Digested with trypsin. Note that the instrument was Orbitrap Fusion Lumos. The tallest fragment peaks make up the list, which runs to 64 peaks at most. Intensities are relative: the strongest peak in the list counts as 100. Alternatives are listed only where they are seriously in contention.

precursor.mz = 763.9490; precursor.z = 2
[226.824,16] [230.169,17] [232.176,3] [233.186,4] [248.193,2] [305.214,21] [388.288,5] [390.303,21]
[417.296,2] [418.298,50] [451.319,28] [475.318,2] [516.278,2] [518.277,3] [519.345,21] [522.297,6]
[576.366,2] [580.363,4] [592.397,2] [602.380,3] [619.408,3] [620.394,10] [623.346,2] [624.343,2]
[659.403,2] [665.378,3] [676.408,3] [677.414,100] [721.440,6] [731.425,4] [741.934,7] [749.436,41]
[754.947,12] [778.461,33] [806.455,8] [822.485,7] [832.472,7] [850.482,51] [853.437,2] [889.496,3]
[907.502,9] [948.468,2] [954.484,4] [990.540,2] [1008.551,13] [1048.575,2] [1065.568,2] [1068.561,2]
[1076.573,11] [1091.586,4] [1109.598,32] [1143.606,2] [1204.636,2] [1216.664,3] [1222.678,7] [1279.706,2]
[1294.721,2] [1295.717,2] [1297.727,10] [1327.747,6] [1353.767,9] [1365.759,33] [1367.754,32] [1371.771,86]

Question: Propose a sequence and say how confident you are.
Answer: (tmtpro)-ITTETPEK(tmtpro)
Reliability: 99%

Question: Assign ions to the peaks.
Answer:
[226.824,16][n/a] [230.169,17][n/a] [232.176,3][n/a] [233.186,4][n/a] [248.193,2][n/a] [305.214,21][intact tag] [388.288,5][n/a] [390.303,21][a1]
[417.296,2][n/a] [418.298,50][b1] [451.319,28][y1] [475.318,2][n/a] [516.278,2][n/a] [518.277,3][n/a] [519.345,21][b2] [522.297,6][n/a]
[576.366,2][n/a] [580.363,4][y2] [592.397,2][a3] [602.380,3][b3-H2O] [619.408,3][n/a] [620.394,10][b3] [623.346,2][n/a] [624.343,2][n/a]
[659.403,2][y3-H2O] [665.378,3][n/a] [676.408,3][n/a] [677.414,100][y3] [721.440,6][a4] [731.425,4][b4-H2O] [741.934,7][n/a] [749.436,41][b4]
[754.947,12][precursor-H2O++] [778.461,33][y4] [806.455,8][n/a] [822.485,7][a5] [832.472,7][b5-H2O] [850.482,51][b5] [853.437,2][n/a] [889.496,3][y5-H2O]
[907.502,9][y5] [948.468,2][n/a] [954.484,4][n/a] [990.540,2][y6-H2O] [1008.551,13][y6] [1048.575,2][n/a] [1065.568,2][n/a] [1068.561,2][n/a]
[1076.573,11][b7] [1091.586,4][y7-H2O] [1109.598,32][y7] [1143.606,2][n/a] [1204.636,2][n/a] [1216.664,3][n/a] [1222.678,7][n/a] [1279.706,2][n/a]
[1294.721,2][n/a] [1295.717,2][n/a] [1297.727,10][n/a] [1327.747,6][n/a] [1353.767,9][n/a] [1365.759,33][n/a] [1367.754,32][n/a] [1371.771,86][n/a]

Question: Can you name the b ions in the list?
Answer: b1, b2, b3, b4, b5 and b7.